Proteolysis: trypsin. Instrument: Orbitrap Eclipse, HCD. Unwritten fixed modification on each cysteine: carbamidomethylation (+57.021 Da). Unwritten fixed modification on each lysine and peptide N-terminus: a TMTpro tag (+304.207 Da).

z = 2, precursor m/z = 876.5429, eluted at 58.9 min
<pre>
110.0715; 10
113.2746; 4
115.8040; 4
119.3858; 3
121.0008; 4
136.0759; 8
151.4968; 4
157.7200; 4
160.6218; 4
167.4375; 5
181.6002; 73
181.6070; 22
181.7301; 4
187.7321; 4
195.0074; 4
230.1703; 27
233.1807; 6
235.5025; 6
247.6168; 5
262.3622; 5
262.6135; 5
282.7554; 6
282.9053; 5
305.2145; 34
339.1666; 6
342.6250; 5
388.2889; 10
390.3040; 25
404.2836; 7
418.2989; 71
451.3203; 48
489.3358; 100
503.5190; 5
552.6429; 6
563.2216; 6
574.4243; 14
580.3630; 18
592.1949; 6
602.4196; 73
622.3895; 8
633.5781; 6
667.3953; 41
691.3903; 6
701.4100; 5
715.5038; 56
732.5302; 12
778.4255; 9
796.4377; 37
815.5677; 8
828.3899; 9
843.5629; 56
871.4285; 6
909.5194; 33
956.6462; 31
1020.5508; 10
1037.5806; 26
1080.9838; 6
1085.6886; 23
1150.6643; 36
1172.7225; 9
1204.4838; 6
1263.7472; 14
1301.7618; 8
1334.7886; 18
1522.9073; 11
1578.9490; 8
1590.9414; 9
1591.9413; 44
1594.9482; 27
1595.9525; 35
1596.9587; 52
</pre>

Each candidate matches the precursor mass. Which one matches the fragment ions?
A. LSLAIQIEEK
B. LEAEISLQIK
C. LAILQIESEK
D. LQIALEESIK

C, i.e. LAILQIESEK. b and y ions that find a matching peak: 6 for A, 4 for B, 18 for C and 6 for D.

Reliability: confident, 99%
Peak assignments:
m/z 451.3203: y1
m/z 580.3630: y2
m/z 667.3953: y3
m/z 796.4377: y4
m/z 909.5194: y5
m/z 1037.5806: y6
m/z 1150.6643: y7
m/z 1263.7472: y8
m/z 1334.7886: y9
m/z 418.2989: b1
m/z 489.3358: b2
m/z 602.4196: b3
m/z 715.5038: b4
m/z 843.5629: b5
m/z 956.6462: b6
m/z 1085.6886: b7
m/z 1172.7225: b8
m/z 1301.7618: b9
m/z 778.4255: y4-H2O
m/z 1020.5508: y6-NH3
m/z 390.3040: a1
m/z 574.4243: a3
m/z 815.5677: a5
m/z 305.2145: intact tag